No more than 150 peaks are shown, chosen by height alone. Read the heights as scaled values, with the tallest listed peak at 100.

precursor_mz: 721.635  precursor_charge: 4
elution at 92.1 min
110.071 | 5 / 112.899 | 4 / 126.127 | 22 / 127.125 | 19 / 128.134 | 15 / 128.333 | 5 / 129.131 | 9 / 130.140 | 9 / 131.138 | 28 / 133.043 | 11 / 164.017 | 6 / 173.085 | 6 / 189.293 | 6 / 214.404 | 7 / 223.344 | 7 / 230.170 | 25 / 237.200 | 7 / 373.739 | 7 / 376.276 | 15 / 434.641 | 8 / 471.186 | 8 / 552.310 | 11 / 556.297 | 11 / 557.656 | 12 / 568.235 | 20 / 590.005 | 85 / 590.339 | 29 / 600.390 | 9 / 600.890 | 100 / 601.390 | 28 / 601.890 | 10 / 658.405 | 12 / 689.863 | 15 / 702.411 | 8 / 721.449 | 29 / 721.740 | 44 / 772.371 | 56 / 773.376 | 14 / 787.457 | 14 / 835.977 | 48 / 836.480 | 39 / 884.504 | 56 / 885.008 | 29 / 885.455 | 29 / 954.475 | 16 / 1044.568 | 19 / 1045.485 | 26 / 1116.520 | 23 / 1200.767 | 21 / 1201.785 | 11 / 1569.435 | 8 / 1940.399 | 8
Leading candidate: (+229.16)-YYSELC(+57.02)APPGNSDPEQLK(+229.16)K(+229.16)
Chance of being right: 0.99
PTMs: a TMT 6/10/11-plex tag on the N-terminus, carbamidomethylation on C6, a TMT 6/10/11-plex tag on K18 and a TMT 6/10/11-plex tag on K19
Monoisotopic mass: 2882.5093 Da
Matched intensity: 77%
Bonds covered: 10 of 18
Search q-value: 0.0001
Organism: Felis catus
Residues whose order the peaks leave open: Y1-Y2, S3-E4, G10-S12, P14-K18
Fragment assignments: 126.127 tag reporter | 127.125 tag reporter | 128.134 tag reporter | 129.131 tag reporter | 130.140 tag reporter | 131.138 tag reporter | 133.043 immonium C(cam) | 230.170 intact tag | 376.276 y1 | 471.186 internal-PGNSD | 556.297 b2 | 557.656 y11+++ | 568.235 internal-PPGNSD | 590.005 y12+++ | 590.339 y12+++ M+1 | 600.890 y6++ | 601.390 y6++ M+1 | 601.890 y6++ M+2 | 658.405 y7++ | 772.371 b4 | 773.376 b4 M+1 | 787.457 y10++ | 835.977 y11++ | 836.480 y11++ M+1 | 884.504 y12++ | 885.008 y12++ M+1 | 885.455 b5 | 1045.485 b6 | 1116.520 b7 | 1200.767 y6

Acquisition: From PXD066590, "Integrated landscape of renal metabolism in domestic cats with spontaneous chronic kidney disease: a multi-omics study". The sample originates from Felis catus. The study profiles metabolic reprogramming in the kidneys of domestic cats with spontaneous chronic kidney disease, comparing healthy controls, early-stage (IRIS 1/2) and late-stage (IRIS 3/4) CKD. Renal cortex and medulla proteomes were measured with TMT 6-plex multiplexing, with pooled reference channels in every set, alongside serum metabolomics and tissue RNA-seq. Sample details: material: kidney medulla. Proteolysis: trypsin. The mass spectrometer used for acquisition was Orbitrap Fusion Lumos.